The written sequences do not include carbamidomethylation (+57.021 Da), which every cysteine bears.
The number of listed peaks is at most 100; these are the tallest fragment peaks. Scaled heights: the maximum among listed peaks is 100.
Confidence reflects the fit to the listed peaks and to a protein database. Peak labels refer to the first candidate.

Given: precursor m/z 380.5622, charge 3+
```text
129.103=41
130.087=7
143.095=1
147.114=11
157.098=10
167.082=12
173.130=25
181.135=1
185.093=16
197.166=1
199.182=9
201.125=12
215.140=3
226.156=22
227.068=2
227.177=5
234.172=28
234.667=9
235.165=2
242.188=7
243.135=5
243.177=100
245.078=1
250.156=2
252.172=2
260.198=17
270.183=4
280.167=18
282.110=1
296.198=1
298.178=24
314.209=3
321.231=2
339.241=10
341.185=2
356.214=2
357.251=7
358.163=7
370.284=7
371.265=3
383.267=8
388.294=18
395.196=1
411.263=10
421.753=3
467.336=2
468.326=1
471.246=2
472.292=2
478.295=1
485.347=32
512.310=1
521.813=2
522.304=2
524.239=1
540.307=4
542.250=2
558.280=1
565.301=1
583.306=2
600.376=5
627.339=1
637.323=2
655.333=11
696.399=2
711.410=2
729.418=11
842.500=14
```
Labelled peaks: {"147.114": "y1 +K", "260.198": "y2 +I", "388.294": "y3 +K", "485.347": "y4 +P", "243.177": "y4^2", "600.376": "y5 +D", "729.418": "y6 +E", "842.500": "y7 +L", "421.753": "y7^2", "478.295": "y8^2 +L", "521.813": "y9^2 +S", "185.093": "b2 +PS", "298.178": "b3 +L", "411.263": "b4 +L", "540.307": "b5 +E", "655.333": "b6 +D", "129.103": "y1-H2O", "130.087": "y1-NH3", "242.188": "y2-H2O", "370.284": "y3-H2O", "371.265": "y3-NH3", "467.336": "y4-H2O", "234.667": "y4-NH3^2", "711.410": "y6-H2O", "167.082": "b2-H2O", "280.167": "b3-H2O", "637.323": "b6-H2O", "157.098": "a2", "270.183": "a3", "383.267": "a4", "512.310": "a5", "627.339": "a6", "173.130": "SL-CO internal", "199.182": "LL-CO internal", "201.125": "SL internal", "215.140": "LE-CO internal", "226.156": "PK internal", "227.068": "ED-H2O internal", "227.177": "LL internal", "243.135": "LE internal", "245.078": "ED internal", "296.198": "SLL-H2O internal", "314.209": "SLL internal", "339.241": "PKI internal", "341.185": "DPK internal", "358.163": "LED internal", "471.246": "LLED internal"}
First choice: PSLLEDPKIK
Confidence: 99%
PTMs: none | Chemical formula: C52H90N12O16 | Calculated monoisotopic mass: 1138.6598 Da | Mass error: +4.4 ppm | Measured neutral mass: 1138.665 Da

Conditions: This sample is of Homo sapiens origin. The data were collected using HCD fragmentation.